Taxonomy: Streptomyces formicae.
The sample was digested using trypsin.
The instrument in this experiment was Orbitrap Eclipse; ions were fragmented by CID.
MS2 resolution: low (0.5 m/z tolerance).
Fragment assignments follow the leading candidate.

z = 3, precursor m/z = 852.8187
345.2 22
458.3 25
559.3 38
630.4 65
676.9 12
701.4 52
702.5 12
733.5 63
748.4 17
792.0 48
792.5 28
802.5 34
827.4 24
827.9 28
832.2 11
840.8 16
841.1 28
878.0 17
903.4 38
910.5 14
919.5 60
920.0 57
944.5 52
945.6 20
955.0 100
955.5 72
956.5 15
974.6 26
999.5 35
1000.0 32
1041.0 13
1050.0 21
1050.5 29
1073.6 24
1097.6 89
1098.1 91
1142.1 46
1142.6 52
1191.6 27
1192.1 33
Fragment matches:
345.2: y3 +AVR
458.3: y4 +L
559.3: y5 +T
630.4: y6 +A
701.4: y7 +A
802.5: y8 +T
903.4: y9 +T
974.6: y10 +A
1073.6: y11 +V
748.4: b5
944.5: b7 +PV
792.0: b13++
827.9: b14++ +A
878.0: b15++ +T
999.5: b18++ +TAA
1050.5: b19++ +T
1142.1: b21++ +LA
1192.1: b22++ +V
676.9: b11-H2O++
733.5: b12-H2O++
919.5: b16-H2O++
1041.0: b19-H2O++
1097.6: b20-H2O++
702.5: y7 iso1
945.6: b7 iso1
Sequence: [+304.2071]-TGGPMPVPLESLVATTAATLAVR
P(correct): 99%
Other possibilities: none found
Calculated mass: 2555.4317 Da
Precursor mass error: +1.0 ppm
Share of listed intensity explained: 60%
Bond coverage: 13 of 22
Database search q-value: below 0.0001
Species: Streptomyces formicae
Order not shown by the fragments: T1-M5, P6-V7, P8-L12